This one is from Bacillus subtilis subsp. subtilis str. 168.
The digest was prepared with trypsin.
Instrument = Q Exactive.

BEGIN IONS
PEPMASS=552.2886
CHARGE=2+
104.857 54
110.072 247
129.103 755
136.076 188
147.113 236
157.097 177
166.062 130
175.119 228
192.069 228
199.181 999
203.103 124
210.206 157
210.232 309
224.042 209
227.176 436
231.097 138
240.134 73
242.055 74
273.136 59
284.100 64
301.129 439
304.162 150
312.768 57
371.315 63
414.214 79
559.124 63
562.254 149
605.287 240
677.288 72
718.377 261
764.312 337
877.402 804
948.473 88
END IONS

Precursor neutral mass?
1102.563 Da, which is the difference m/z − 1.00728 multiplied by 2.

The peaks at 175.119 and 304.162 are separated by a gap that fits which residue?
The interval measures 129.043 and matches glutamate (E), residue mass 129.043.

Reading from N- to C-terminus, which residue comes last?
It is arginine (R).

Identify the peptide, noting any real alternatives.
LILSDGNSER
Certainty: secure

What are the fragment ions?
175.119 (y1), 199.181 (a2), 227.176 (b2), 304.162 (y2), 562.254 (y5), 677.288 (y6), 764.312 (y7), 877.402 (y8)

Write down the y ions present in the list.
y1, y2, y5, y6, y7 and y8.